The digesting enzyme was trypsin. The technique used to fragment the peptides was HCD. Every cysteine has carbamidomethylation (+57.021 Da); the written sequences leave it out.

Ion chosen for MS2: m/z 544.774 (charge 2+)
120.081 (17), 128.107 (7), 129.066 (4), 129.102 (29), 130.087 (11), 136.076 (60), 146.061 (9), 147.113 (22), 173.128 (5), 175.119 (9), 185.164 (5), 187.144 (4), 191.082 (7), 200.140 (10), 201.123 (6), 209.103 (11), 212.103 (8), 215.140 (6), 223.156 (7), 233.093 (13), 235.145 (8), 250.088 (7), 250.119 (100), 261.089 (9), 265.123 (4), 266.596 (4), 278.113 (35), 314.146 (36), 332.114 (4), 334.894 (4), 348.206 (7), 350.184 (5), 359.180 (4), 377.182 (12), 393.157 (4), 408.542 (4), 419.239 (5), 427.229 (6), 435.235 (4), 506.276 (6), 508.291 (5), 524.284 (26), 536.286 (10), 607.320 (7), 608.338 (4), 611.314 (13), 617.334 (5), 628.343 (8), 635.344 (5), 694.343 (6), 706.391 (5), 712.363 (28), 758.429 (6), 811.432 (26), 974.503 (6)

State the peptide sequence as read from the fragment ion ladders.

A precursor at m/z 544.774 with charge 2+ means a neutral mass of 1087.533 Da.

Start at 19.018 (water plus a proton) and follow the y series from the C-terminus:
y 314.146: +295.128 = a gap that this step does not resolve
y 427.229: +113.083 = L/I
y 524.284: +97.055 = P
y 611.314: +87.030 = S
y 712.363: +101.049 = T
y 811.432: +99.069 = V
y 974.503: +163.071 = Y
Last y -> MH+ (whole peptide): 114.04 = N

b ions in order from the N-terminus, measured from a proton (1.007):
b2 278.113: +277.106 = a gap that fits N + Y (order open)
b3 377.182: +99.069 = V

Result: NYVTSPL(295.128 Da), incomplete where a mass is shown. Read L as L or I.

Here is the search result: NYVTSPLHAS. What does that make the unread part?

Gap 295.128 -> HAS (295.128)
Total: 1087.530 Da calculated, 1087.533 Da from the precursor.

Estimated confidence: secure, 99%
Interpreted peaks: 136.08: immonium Y | 173.13: internal VT-CO | 201.12: internal VT | 209.10: internal HA | 250.12: a2 | 261.09: b2-NH3 | 278.11: b2 | 314.15: y3 | 348.21: internal PLH | 377.18: b3 | 419.24: internal PLHA | 427.23: y4 | 435.24: internal SPLH | 506.28: y5-H2O | 524.28: y5 | 611.31: y6 | 712.36: y7 | 811.43: y8 | 974.50: y9